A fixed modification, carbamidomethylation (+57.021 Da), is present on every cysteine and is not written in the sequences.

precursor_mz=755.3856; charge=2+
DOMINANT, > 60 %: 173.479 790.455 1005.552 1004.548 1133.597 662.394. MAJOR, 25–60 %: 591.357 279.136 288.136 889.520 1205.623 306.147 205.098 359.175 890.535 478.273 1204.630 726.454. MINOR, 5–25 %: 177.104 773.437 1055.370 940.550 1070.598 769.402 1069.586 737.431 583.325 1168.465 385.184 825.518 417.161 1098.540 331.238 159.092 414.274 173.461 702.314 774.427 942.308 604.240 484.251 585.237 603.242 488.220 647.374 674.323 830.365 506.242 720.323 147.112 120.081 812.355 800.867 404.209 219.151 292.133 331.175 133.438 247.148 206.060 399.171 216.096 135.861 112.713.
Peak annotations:
147.112  y1 +K
331.238  y3 +AL
478.273  y4 +M(+15.99)
591.357  y5 +I
662.394  y6 +A
790.455  y7 +Q
889.520  y8 +V
1004.548  y9 +D
1133.597  y10 +E
1204.630  y11 +A
205.098  b2 +GF
306.147  b3 +T
720.323  b7
414.274  y4-CH4SO
726.454  y7-CH4SO
773.437  y7-NH3
825.518  y8-CH4SO
940.550  y9-CH4SO
288.136  b3-H2O
359.175  b4-H2O
488.220  b5-H2O
603.242  b6-H2O
702.314  b7-H2O
830.365  b8-H2O
177.104  a2
417.161  int(TAED)
120.081  immonium F
1005.552  y9 isotope
1205.623  y11 isotope
Candidate: GFTAEDVQAIM(+15.99)ALK (0.99)
Chemical formula: C66H108N16O22S
Calculated monoisotopic mass: 1508.7545 Da
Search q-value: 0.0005
Protein: Glutamate dehydrogenase (gdh1, B6K3S5)
Precursor neutral mass: 1508.757 Da
Residues the ladder does not order: G1-F2, A12-L13

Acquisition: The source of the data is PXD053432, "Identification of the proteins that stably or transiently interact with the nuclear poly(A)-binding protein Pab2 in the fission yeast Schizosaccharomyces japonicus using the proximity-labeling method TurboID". The biological material was derived from Schizosaccharomyces japonicus. The sample: material: vegetative cells; genotype: parental strain (untagged); treatment: no bait (parental control); extract: streptavidin enrichment of biotinylated proteins. Proteolytic enzyme: trypsin. The spectra come from Orbitrap Fusion, and fragmentation was by HCD.